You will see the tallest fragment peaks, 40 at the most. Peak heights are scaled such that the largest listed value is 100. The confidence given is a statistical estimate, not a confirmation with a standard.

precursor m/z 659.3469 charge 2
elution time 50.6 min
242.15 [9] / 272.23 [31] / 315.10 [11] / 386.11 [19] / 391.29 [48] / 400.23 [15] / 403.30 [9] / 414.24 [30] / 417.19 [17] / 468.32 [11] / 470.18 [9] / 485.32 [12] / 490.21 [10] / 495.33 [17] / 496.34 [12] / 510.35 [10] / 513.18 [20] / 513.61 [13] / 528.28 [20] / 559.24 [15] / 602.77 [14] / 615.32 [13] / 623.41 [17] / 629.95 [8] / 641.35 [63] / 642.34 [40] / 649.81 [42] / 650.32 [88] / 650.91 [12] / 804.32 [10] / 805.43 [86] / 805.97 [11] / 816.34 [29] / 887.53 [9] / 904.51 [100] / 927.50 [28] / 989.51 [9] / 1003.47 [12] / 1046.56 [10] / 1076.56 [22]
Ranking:
- LSNVVYNHPFK [firm]
Theoretical neutral mass: 1316.6877 Da; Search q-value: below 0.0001; Source protein: HIG1 domain-containing protein (AB1Y20_001043, A0AB34KCE9); Position in protein: 54-64; Species: Prymnesium parvum
Annotated peaks: 391.29: y3, 528.28: y4, 642.34: y5, 805.43: y6, 403.30: y6^2, 904.51: y7, 1003.47: y8, 559.24: y9^2, 602.77: y10^2, 315.10: b3, 414.24: b4, 927.50: b8, 510.35: y4-18, 495.33: b5-18, 485.32: a5, 650.32: precursor-18^2

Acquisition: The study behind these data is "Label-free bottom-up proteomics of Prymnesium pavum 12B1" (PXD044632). The biological material was derived from Prymnesium parvum. Sample conditions: strain: 12B1; material: lyophilized cell pellet; extract: tryptic peptides (urea/SDS lysate). The proteins were cleaved with trypsin. Spectra from Orbitrap Fusion, fragmentation method CID. Fragment m/z values are accurate only to about 0.5.